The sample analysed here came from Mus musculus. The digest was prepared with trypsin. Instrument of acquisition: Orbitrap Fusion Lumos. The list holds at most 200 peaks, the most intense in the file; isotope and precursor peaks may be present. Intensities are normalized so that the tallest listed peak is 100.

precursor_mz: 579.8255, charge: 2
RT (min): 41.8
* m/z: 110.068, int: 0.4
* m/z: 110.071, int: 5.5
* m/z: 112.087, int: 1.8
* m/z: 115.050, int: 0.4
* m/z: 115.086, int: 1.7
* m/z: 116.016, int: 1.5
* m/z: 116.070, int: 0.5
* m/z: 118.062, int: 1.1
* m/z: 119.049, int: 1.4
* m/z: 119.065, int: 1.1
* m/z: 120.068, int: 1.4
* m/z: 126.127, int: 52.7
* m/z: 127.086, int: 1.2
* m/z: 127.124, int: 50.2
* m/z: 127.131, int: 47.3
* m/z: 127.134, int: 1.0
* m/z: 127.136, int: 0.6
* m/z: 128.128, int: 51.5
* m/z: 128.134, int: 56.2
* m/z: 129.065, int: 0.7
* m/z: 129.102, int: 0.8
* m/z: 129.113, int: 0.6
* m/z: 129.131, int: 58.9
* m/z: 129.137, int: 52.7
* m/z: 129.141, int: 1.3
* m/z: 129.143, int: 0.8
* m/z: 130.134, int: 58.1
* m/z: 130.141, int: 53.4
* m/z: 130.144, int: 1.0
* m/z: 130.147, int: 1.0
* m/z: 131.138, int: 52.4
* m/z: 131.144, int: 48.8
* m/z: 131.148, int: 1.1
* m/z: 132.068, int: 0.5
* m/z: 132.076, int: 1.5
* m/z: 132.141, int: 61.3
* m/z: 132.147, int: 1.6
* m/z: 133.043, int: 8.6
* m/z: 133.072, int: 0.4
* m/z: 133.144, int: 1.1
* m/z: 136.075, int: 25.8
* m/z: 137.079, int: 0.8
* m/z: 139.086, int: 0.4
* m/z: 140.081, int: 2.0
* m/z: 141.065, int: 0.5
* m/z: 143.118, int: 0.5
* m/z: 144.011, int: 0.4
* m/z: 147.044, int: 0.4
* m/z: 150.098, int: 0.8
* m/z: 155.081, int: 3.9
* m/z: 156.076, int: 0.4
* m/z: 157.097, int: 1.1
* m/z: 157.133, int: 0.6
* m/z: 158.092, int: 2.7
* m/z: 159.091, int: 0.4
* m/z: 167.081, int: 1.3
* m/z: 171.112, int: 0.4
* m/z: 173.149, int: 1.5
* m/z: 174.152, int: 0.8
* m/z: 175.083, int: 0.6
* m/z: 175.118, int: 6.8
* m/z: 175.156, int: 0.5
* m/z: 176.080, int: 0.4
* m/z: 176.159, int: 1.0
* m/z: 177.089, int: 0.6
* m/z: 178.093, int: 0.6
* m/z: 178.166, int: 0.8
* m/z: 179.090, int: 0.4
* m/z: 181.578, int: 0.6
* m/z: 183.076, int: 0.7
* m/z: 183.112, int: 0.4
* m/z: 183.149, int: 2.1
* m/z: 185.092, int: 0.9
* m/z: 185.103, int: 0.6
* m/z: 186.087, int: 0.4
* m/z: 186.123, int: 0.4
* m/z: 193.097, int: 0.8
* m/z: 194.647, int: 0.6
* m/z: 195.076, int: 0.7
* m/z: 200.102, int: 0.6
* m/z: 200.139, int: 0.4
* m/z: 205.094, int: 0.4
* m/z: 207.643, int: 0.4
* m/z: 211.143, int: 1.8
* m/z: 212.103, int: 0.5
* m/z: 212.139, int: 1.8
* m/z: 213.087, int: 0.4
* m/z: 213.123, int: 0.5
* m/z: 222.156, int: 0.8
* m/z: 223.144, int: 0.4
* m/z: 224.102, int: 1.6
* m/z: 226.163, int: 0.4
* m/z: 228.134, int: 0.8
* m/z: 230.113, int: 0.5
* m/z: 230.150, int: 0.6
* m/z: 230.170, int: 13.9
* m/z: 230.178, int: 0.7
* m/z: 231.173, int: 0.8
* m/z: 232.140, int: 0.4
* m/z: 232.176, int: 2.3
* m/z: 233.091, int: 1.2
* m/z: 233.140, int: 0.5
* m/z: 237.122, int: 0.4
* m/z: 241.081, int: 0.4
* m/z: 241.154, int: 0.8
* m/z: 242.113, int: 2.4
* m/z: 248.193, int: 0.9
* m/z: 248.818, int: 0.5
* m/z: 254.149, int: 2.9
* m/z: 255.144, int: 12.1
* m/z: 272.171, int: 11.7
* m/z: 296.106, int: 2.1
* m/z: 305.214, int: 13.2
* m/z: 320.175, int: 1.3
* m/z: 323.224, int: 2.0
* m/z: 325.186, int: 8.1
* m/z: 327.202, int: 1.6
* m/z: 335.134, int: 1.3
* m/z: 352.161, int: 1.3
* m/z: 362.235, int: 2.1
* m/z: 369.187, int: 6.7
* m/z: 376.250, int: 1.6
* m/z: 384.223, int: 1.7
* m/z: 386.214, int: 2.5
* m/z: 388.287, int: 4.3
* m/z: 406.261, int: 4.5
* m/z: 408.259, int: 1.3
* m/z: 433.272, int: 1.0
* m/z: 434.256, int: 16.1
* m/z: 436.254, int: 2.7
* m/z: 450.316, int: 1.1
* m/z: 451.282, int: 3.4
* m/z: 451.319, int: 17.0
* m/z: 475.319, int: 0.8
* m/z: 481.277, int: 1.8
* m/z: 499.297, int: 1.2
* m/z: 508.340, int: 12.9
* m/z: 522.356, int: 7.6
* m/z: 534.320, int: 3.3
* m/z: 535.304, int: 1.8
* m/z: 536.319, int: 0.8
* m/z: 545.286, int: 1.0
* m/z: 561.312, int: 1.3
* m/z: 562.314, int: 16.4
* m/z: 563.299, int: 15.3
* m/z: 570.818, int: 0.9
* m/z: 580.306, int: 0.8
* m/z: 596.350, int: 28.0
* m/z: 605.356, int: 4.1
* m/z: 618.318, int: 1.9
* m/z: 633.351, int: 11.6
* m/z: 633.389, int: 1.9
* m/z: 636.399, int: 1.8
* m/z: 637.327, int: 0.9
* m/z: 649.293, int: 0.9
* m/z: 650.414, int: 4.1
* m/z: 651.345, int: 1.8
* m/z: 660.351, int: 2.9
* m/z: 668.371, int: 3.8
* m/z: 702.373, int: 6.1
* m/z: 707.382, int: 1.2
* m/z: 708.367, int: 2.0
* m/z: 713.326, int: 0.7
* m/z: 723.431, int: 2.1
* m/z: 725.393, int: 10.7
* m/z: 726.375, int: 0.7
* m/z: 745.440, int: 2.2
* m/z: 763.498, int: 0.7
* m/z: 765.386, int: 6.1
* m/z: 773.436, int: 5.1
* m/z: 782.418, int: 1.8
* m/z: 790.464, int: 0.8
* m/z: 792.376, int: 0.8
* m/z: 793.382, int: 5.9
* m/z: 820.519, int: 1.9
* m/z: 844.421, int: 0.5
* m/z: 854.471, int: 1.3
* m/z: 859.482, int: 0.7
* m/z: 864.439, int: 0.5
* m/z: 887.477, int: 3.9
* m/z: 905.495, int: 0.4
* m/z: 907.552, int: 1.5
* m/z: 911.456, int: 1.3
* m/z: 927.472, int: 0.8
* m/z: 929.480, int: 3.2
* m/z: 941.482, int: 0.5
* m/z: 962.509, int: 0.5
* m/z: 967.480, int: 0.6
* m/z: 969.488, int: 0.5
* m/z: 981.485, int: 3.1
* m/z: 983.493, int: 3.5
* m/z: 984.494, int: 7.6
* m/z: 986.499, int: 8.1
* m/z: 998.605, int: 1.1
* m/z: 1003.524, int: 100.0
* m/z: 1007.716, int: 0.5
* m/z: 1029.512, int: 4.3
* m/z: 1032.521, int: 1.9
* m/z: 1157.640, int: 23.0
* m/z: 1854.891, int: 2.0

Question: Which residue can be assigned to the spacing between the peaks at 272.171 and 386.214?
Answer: Subtraction gives 114.043, which matches the residue mass of asparagine (N) (114.043).

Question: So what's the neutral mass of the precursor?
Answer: With 1.00728 as the proton mass, (m/z − 1.00728) × 2 = 1157.636 Da.

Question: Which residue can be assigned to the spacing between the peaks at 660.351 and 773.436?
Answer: Here the gap is 113.085, a match for leucine or isoleucine (L/I) with its residue mass of 113.084.

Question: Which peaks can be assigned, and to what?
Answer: y1 +R 175.12 | y2 +P 272.17 | y3 +N 386.21 | y4 +L 499.30 | y5 +P 596.35 | y6 +E 725.39 | b1 +[TMTpro]-E 434.26 | b2 +E 563.30 | b3 +P 660.35 | b4 +L 773.44 | b5 +N 887.48 | y1-NH3 158.09 | y2-NH3 255.14 | y3-NH3 369.19 | y6-H2O 707.38 | y6-NH3 708.37 | b2-H2O 545.29 | a1 406.26 | a2 535.30 | a4 745.44 | a5 859.48 | parent-H2O++ 570.82 | internal PLN 325.19 | R-NH3 immonium 112.09 | R immonium 129.11 | whole tag 305.21 | reporter 126.13 | reporter 127.12 | reporter 127.13 | reporter 127.13 | reporter 127.14 | reporter 128.13 | reporter 128.13 | reporter 129.13 | reporter 129.14 | reporter 129.14 | reporter 129.14 | reporter 130.13 | reporter 130.14 | reporter 130.14 | reporter 130.15 | reporter 131.14 | reporter 131.14 | reporter 131.15 | reporter 132.14 | reporter 132.15 | reporter 133.14

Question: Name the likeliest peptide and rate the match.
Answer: [TMTpro]-EEPLNPR - 99%

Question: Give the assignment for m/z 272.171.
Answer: Peak at m/z 272.171, assigned y2: the last 2 residues (PR), charge 1+.

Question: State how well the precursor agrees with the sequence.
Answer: With a calculated m/z of 579.8255, the error comes to -0.1 ppm.

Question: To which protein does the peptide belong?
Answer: Phosphatidylinositol 3,4,5-trisphosphate 5-phosphatase 2 (Inppl1, Q6P549), residues 955 to 961.

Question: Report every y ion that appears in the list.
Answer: y1, y2, y3, y4, y5 and y6.